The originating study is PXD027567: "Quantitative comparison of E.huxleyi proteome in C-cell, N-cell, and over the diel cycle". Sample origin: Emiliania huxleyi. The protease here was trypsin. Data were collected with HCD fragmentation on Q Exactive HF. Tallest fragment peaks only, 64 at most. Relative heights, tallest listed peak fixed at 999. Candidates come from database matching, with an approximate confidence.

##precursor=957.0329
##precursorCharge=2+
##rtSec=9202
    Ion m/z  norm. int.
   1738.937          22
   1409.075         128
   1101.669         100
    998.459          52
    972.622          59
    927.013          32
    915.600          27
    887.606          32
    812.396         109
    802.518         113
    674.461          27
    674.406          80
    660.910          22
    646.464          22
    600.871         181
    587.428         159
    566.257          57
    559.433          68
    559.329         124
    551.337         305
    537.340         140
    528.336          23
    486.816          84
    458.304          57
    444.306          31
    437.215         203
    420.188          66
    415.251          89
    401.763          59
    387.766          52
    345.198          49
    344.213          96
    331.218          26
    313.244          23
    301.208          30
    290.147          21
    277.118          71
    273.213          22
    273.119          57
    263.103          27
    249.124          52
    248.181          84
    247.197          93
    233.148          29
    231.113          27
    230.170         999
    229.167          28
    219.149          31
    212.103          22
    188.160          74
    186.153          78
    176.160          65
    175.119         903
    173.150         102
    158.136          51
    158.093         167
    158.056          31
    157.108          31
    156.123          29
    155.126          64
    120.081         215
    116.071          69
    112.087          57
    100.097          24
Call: (+229.16)-K(+229.16)SQLGEVFEFDR (secure)
Calculated monoisotopic mass: 1912.0460 Da
Mass error: +2.7 ppm
Explained intensity: 68%
Cleavages seen: 11 of 11
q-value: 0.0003
Peak identities: tag ion = 230.170, y_1 = 175.119, b_6++ = 551.337, Imm-F = 120.081, y_3 = 437.215, b_7++ = 600.871, y_1-NH3 = 158.093, b_1 = 587.428, b_3 = 802.518, y_6 = 812.396, b_6 = 1101.669, b_8++ = 674.406, int. FE = 277.118, a_1 = 559.433, y_3-NH3 = 420.188, b_5 = 972.622, y_2-NH3 = 273.119, Imm-R-NH3 = 112.087, y_4 = 566.257, int. FE-CO = 249.124, y_8 = 998.459, a_4 = 887.606, y_1-H2O = 157.108, b_2 = 674.461, int. FD = 263.103, b_4 = 915.600, a_2 = 646.464, b_11 = 1738.937, y_2 = 290.147